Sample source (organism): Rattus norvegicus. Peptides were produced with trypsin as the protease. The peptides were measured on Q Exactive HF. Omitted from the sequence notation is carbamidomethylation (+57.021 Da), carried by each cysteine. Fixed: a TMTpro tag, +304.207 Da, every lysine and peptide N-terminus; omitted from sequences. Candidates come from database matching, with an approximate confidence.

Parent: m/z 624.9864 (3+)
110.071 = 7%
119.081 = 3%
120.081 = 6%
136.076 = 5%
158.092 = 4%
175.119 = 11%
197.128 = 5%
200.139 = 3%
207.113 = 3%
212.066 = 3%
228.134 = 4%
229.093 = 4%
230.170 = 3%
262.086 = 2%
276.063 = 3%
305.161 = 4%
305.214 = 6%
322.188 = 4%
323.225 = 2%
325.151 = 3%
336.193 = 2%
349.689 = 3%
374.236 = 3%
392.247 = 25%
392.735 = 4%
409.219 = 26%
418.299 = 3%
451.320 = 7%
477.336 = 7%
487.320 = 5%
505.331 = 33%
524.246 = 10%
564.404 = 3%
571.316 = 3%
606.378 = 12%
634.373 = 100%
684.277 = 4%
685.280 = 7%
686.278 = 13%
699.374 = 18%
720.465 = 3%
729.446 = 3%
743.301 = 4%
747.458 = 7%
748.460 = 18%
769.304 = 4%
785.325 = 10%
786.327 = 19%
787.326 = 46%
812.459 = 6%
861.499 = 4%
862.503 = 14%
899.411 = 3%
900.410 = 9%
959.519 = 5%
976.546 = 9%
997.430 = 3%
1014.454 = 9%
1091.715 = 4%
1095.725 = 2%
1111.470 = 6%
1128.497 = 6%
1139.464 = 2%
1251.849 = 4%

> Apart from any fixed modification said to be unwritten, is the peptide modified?
Nope.

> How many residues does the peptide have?
13 residues.

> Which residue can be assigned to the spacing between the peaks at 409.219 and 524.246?
The interval measures 115.027 and matches aspartate (D), residue mass 115.027.

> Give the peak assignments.
175.119 y1, 322.188 y2, 409.219 y3, 524.246 y4, 684.277 y5, 785.325 y6, 392.247 b1, 505.331 b2, 634.373 b3, 747.458 b4, 861.499 b5, 158.092 y1-NH3, 305.161 y2-NH3, 487.320 b2-H2O, 729.446 b4-H2O, 477.336 a2, 606.378 a3, 200.139 int. IN-CO, 228.134 int. IN, 229.093 int. NN, 262.086 int. TC, 276.063 int. CD, 120.081 imm F, 305.214 whole tag

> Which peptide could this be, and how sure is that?
SIEINNITCDSFR, probability 99%

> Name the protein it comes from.
Phytanoyl-CoA hydroxylase-interacting protein (Phyhip, Q568Z9), residues 9 to 21.